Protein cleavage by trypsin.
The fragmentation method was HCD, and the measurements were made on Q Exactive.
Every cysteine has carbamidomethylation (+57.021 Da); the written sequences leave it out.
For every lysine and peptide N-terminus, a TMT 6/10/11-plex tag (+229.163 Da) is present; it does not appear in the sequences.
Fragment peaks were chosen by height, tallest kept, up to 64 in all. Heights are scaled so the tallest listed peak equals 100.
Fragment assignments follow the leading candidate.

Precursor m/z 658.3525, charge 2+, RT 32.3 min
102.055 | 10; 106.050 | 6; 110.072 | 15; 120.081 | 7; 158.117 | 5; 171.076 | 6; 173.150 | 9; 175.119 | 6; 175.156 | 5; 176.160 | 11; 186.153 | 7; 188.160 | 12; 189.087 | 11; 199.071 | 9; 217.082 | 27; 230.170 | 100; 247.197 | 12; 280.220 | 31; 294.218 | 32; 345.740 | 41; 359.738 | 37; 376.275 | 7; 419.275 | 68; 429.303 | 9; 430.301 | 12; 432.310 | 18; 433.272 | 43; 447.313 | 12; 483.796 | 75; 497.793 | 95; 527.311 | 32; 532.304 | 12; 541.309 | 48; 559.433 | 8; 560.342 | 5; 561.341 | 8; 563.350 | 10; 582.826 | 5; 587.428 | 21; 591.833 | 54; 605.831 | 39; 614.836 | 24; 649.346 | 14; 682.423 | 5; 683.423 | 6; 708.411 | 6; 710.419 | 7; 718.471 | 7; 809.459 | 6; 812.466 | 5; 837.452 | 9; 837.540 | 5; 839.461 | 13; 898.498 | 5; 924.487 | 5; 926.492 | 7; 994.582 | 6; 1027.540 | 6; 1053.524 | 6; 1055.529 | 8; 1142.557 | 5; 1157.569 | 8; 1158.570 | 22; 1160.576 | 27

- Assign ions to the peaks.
  106.05	y1
587.43	b1
718.47	b2
994.58	b4
497.79	b4++
541.31	b5++
605.83	b6++
217.08	y2-H2O
532.30	b5-H2O++
559.43	a1
837.54	a3
649.35	parent-H2O++
102.06	Imm-E
120.08	Imm-F
230.17	intact tag

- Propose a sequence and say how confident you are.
  KMFESES
Assignment confidence: 90%

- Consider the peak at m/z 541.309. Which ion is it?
  The m/z 541.309 peak is b5++, meaning the first 5 residues (KMFES), charge 2+.